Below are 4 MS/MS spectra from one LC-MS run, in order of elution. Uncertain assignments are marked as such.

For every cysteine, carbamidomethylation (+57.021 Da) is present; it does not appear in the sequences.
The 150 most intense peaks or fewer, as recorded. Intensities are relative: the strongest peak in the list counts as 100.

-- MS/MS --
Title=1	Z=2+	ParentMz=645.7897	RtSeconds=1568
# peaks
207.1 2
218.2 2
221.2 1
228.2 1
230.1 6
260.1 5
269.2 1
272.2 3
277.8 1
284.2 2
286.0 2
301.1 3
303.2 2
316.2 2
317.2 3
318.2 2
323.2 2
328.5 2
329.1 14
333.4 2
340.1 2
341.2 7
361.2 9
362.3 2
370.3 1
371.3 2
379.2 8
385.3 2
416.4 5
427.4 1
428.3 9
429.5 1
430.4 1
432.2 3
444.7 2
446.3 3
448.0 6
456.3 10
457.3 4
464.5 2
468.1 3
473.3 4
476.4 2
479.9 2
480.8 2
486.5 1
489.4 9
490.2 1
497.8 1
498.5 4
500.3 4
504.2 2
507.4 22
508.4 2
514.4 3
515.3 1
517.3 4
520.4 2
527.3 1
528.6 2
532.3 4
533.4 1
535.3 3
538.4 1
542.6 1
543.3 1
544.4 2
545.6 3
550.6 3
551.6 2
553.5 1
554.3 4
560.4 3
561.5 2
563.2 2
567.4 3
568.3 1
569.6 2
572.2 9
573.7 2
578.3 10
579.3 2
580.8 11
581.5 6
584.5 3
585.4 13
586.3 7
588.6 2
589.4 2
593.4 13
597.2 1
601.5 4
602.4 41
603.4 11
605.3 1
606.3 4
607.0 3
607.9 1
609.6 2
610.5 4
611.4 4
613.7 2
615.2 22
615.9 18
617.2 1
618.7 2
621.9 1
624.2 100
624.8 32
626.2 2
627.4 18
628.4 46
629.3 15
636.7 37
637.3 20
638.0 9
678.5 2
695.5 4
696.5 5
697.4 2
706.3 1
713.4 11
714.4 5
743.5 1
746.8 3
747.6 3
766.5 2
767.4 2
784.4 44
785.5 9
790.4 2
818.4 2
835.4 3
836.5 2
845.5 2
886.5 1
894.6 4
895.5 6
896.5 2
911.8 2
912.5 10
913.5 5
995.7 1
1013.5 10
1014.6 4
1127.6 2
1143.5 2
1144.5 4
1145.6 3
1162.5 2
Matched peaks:
260.1 b2-H2O
341.2 y3
361.2 b3-H2O
362.3 b3-H2O iso1
379.2 b3
456.3 y4
489.4 b4-H2O
507.4 b4 or y9(2+)
560.4 b5-H2O
567.4 y5-H2O
578.3 b5
579.3 b5 iso1
580.8 y10(2+)
585.4 y5
586.3 y5 iso1
636.7 precursor-H2O(2+)
695.5 y6-H2O
696.5 y6-NH3
697.4 y6-NH3 iso1
713.4 y6
714.4 y6 iso1
766.5 y7-H2O
784.4 y7
785.5 y7 iso1
818.4 b7-NH3
835.4 b7
836.5 b7 iso1
895.5 y8-NH3
896.5 y8-NH3 iso1
912.5 y8
913.5 y8 iso1
1013.5 y9
1014.6 y9 iso1
1127.6 b10-NH3
1144.5 b10
1145.6 b10 iso1
Peptide matches:
- (+43.01)-SFTQAQEDGHK | good, 90%
Calculated monoisotopic mass: 1289.5636 Da | Precursor mass error: +0.9 ppm | Bond coverage: 9 of 10 | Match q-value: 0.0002

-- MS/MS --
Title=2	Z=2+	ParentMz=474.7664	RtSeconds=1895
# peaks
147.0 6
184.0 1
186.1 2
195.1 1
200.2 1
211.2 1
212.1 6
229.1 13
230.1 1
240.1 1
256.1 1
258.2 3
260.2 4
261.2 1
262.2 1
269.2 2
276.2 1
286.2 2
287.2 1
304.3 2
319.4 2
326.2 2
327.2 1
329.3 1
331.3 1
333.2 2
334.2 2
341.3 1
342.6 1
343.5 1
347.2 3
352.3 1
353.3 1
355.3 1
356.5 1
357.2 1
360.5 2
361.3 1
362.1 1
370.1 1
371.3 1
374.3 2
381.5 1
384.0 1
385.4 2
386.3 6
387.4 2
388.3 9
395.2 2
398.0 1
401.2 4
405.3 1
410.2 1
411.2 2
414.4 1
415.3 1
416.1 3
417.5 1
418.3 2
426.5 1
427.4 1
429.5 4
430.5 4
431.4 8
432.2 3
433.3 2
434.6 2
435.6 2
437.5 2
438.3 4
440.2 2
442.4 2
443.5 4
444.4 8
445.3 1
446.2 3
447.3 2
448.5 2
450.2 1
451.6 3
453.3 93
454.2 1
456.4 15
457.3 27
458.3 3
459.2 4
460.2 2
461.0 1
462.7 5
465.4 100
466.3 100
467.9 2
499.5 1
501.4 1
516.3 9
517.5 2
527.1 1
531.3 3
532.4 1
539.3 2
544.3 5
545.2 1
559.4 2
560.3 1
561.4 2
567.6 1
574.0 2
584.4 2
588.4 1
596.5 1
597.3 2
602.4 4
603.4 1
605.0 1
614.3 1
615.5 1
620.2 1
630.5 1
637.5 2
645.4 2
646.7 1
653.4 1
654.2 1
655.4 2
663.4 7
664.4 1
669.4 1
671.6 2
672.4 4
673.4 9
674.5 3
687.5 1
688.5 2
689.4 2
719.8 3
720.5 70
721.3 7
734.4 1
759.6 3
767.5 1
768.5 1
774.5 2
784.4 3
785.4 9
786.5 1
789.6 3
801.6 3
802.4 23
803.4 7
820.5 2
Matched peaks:
212.1 b2-NH3
229.1 b2
258.2 a3
260.2 y2
388.3 y4
465.4 precursor-H2O(2+)
516.3 y5
517.5 y5 iso1
544.3 b5-NH3
545.2 b5-NH3 iso1
663.4 y6
664.4 y6 iso1
672.4 b7-NH3
720.5 y7
721.3 y7 iso1
784.4 b8-H2O
785.4 b8-NH3
786.5 b8-NH3 iso1
802.4 b8
803.4 b8 iso1
Peptide matches:
- (+43.01)-GKGFQGAIK | tentative, 45%
- GK(+43.01)GFQGAIK | tentative, 40%
The peaks do not settle the modification site.

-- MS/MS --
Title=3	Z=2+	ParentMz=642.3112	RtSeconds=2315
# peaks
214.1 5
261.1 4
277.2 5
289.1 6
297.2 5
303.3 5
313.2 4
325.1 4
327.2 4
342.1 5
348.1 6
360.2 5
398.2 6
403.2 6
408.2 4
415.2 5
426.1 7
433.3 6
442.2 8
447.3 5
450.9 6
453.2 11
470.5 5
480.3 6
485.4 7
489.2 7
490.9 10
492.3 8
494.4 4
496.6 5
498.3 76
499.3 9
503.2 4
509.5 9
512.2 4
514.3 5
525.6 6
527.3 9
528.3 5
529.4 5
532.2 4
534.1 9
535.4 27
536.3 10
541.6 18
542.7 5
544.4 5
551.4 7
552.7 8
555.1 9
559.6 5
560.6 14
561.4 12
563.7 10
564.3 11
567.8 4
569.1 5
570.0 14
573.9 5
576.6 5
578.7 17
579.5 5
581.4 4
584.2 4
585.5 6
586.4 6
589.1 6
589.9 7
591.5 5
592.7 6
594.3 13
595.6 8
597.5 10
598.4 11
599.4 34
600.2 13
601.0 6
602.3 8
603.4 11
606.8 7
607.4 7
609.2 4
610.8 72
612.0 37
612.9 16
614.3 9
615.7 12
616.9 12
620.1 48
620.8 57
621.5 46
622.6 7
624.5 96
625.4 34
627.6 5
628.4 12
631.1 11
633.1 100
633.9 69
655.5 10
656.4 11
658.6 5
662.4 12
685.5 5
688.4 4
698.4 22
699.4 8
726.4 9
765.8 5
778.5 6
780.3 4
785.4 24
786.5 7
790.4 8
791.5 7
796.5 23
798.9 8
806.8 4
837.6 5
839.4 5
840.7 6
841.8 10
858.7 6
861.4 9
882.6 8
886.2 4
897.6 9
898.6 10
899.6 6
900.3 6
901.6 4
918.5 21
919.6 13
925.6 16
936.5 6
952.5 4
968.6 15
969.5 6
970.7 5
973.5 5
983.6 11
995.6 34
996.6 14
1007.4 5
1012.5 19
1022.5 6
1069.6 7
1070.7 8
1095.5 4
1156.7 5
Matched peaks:
261.1 a2
289.1 b2
348.1 y4
447.3 y5
498.3 y11(2+)
586.4 b5
633.1 precursor-H2O(2+)
698.4 y8
699.4 y8 iso1
785.4 y9
786.5 y9 iso1
898.6 y10
899.6 y10 iso1
918.5 b9-H2O
919.6 b9-H2O iso1
936.5 b9
995.6 y11
996.6 y11 iso1
Peptide matches:
- (+43.01)-NMPISGGHVGGSK | fair, 75%

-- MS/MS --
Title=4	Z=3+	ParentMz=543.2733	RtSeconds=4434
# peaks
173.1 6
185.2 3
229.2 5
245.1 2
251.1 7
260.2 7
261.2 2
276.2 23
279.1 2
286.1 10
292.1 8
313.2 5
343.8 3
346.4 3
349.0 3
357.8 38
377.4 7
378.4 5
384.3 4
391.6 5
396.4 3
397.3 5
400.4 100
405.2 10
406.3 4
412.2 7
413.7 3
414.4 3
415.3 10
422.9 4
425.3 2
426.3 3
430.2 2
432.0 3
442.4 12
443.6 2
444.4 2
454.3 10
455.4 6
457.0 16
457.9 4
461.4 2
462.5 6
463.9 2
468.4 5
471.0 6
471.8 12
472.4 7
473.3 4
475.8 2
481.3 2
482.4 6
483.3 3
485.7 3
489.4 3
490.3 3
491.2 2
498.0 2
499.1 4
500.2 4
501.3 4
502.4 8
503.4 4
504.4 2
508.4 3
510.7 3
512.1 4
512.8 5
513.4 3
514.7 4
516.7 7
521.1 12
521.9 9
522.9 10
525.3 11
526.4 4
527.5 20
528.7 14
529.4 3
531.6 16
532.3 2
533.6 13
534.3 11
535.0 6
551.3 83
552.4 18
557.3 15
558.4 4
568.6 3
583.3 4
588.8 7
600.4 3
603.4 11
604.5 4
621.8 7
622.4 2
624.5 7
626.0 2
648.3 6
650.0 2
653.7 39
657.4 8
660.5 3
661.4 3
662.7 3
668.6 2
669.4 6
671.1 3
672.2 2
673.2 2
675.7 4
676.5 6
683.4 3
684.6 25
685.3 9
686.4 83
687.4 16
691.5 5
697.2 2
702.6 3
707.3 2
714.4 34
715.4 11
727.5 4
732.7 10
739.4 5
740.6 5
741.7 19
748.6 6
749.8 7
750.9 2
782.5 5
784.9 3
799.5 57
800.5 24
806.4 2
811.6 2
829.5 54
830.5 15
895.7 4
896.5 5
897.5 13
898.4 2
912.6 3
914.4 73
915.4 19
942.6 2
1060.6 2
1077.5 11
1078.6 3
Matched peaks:
260.2 y2
276.2 y5(2+)
313.2 b2
357.8 y6(2+)
397.3 y3
400.4 b6(2+)
415.3 y7(2+)
454.3 y4
471.8 y8(2+)
527.5 y9-H2O(2+)
534.3 y5-NH3
551.3 y5
552.4 y5 iso1
557.3 b4
558.4 b4 iso1
686.4 b5
687.4 b5 iso1
714.4 y6
715.4 y6 iso1
741.7 b12(2+)
799.5 b6
800.5 b6 iso1
829.5 y7
830.5 y7 iso1
914.4 b7
915.4 b7 iso1
942.6 y8
1077.5 b8
1078.6 b8 iso1
Peptide matches:
- (+43.01)-RIEDELDYPGHIK | fair, 80%

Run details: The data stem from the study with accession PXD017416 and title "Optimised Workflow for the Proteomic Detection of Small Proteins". Source species: Bacillus subtilis subsp. subtilis str. 168. Protein cleavage by trypsin. Note that fragmentation was by CID. Fragment masses are of low resolution, good to about 0.5 m/z.